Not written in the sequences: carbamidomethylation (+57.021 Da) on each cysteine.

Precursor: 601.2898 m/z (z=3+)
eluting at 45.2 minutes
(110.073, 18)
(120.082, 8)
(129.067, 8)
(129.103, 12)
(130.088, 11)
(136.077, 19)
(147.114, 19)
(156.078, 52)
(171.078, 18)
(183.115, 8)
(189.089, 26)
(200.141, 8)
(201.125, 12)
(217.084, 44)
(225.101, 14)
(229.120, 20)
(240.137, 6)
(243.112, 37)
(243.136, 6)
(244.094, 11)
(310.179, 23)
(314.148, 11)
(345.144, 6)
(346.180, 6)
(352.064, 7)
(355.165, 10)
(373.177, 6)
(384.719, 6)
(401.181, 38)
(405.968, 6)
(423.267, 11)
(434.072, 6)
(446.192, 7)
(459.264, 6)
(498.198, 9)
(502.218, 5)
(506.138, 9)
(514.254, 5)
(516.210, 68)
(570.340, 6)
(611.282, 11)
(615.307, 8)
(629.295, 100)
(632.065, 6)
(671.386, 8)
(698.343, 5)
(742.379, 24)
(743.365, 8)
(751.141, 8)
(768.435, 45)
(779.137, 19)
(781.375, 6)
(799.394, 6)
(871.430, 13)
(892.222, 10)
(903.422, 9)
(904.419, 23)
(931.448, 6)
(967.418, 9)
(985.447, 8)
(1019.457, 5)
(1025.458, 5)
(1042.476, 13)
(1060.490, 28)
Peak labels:
mz,ion
156.08,y1+ +H
243.11,y2+ +S
314.15,y3+ +A
401.18,y4+ +S
516.21,y5+ +D
629.30,y6+ +L
742.38,y7+ +I
871.43,y8+ +E
229.12,b2+ +LD
373.18,b4+ +GS
615.31,b6+ +LE
931.45,b9+ +TTN
1060.49,b10+ +E
225.10,y2-H2O+
498.20,y5-H2O+
611.28,y6-H2O+
355.17,b4-H2O+
698.34,b7-H2O+
799.39,b8-H2O+
1042.48,b10-H2O+
201.13,a2+
243.14,internal-LE
244.09,internal-NE
345.14,internal-TNE
446.19,internal-ETTN
110.07,imm H
Assignment: LDGSLETTNEILDSASH
Assignment confidence: 0.99
Modifications: none
Formula: C74H120N20O32
Calculated monoisotopic mass: 1800.8378 Da
Matched intensity: 54%
Protein: WD repeat domain phosphoinositide-interacting protein 2 (WIPI2, Q9Y4P8)
Position in protein: 375-391
Taxon: Homo sapiens
Measured neutral mass: 1800.848 Da

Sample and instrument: The sample is from Homo sapiens. The spectra were recorded with HCD fragmentation.